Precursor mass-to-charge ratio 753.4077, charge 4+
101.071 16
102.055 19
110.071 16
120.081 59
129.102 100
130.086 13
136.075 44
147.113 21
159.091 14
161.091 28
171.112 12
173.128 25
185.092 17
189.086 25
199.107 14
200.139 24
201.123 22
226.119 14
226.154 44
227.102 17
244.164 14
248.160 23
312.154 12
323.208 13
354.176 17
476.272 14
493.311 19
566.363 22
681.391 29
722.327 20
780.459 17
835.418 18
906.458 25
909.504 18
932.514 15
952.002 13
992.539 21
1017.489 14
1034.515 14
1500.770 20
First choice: TSPKPAVVETVTTAKPQQIQALMDEVTK
Match confidence: good
Other possibilities: nothing close
Mods: none | Elemental formula: C131H224N34O44S | Mass error: -1.3 ppm | Cleavages seen: 12 of 27 | Taxon: Homo sapiens
Marked peaks:
101.071,imm Q
102.055,imm E
129.102,y1-H2O
130.086,y1-NH3
147.113,y1
161.091,a2
189.086,b2
199.107,b4-NH3^2
248.160,y2
323.208,internal PKP
354.176,internal PQQ
476.272,y4
493.311,internal PKPAV
681.391,b7
780.459,b8
835.418,y7
906.458,y8
909.504,b9
932.514,b18^2
992.539,b10-H2O
1017.489,y9-NH3
1034.515,y9
1500.770,y13

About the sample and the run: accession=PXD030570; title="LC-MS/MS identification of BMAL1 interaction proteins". Derived from Homo sapiens. The study examines how the circadian clock protein BMAL1 protects primate mesenchymal progenitor cells from aging by stabilizing heterochromatin and silencing LINE1. This dataset identifies BMAL1-interacting proteins by pull-down with BMAL1 as bait compared with a luciferase (Luc) control, followed by LC-MS/MS. Proteins were proteolysed with trypsin. Precursors were fragmented using HCD; instrument: Q Exactive.